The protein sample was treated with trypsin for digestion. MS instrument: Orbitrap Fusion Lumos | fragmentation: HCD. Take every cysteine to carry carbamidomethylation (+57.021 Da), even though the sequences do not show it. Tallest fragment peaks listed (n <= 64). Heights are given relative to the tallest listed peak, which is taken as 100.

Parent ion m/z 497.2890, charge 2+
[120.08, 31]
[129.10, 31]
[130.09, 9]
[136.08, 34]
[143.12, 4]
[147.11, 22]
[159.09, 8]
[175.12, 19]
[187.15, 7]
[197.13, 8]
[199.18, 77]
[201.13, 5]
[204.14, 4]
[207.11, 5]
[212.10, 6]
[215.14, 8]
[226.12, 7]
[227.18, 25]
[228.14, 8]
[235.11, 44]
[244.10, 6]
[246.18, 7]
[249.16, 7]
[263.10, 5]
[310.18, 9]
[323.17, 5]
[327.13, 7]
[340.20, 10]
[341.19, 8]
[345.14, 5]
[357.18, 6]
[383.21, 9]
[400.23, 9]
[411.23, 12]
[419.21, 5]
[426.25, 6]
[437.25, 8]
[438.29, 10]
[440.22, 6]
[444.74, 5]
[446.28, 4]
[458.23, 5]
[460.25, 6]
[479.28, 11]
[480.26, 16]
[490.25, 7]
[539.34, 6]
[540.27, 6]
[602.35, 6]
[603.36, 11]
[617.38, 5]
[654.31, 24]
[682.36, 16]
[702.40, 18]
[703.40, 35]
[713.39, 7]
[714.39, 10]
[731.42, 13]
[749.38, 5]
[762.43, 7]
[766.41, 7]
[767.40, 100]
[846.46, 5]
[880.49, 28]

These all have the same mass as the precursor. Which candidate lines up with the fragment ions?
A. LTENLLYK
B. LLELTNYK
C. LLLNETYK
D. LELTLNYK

C
Looking at matched b and y ions, we get 5 for A, 5 for B, 8 for C and 3 for D.

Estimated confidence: 99%
Peak labels:
y6	767.40
a2	199.18
imm(Y)	136.08
y1-H2O	129.10
y7	880.49
b2	227.18
y5	654.31
y1	147.11
y3	411.23
y1-NH3	130.09
y2	310.18
internal-LN	228.14
internal-NET-H2O	327.13
internal-NE	244.10
internal-LNE	357.18
y4	540.27
internal-NET	345.14
y6-H2O	749.38
internal-LNET	458.23